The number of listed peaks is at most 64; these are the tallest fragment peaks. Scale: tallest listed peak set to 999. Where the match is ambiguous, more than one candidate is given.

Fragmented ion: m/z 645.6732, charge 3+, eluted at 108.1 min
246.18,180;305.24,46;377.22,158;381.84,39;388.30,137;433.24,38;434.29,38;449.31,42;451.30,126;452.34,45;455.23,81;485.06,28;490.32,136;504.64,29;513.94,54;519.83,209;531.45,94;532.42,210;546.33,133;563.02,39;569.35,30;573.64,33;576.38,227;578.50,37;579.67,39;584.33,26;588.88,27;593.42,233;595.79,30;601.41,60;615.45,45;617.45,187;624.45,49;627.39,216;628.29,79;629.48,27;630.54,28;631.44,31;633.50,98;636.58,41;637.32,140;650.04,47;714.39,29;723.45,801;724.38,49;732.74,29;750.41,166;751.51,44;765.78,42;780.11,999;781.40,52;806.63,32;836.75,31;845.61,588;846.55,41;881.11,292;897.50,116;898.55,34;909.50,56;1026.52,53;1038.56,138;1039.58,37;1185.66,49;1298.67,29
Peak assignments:
246.18 → y2
377.22 → y3
490.32 → y4
637.32 → y5
750.41 → y6
897.50 → y7
449.31 → y7^2+
1026.52 → y8
513.94 → y8^2+
578.50 → y9^2+
433.24 → b1
546.33 → b2
633.50 → b3
909.50 → b5
455.23 → b5^2+
1038.56 → b6
519.83 → b6^2+
1185.66 → b7
593.42 → b7^2+
1298.67 → b8
650.04 → b8^2+
723.45 → b9^2+
780.11 → b10^2+
845.61 → b11^2+
881.11 → b12^2+
615.45 → b3-H2O
584.33 → b7-H2O^2+
714.39 → b9-H2O^2+
751.51 → y6 M+1
898.55 → y7 M+1
1039.58 → b6 M+1
Possible peptides:
1. (tmtpro)-QLSFEEFIM(ox)LMAR: 99%
Mods: a TMTpro tag on the N-terminus and oxidation on M9 | Molecular formula: C81[13C]7H140N18[15N]2O24S2 | Error: +0.6 ppm | Matched intensity: 70% | Protein: Protein S100-A9 (S100A9, P06702) | Residues: 73-85 | Taxon: Homo sapiens | Order not fixed by the main ion series: none

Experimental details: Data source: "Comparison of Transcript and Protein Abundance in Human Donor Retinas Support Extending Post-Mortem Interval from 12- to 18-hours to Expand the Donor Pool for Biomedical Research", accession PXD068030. In terms of species, the sample is from Homo sapiens. The sample: material: retina (macular punch inferior to fovea); mixed in multiplex: post-mortem interval 12 h and 18 h, 7 donors; fraction: high pH fraction 32% acetonitrile. The digest was prepared with trypsin. These are CID spectra acquired on Orbitrap Eclipse. Low-resolution MS/MS; allow 0.5 m/z on fragment masses.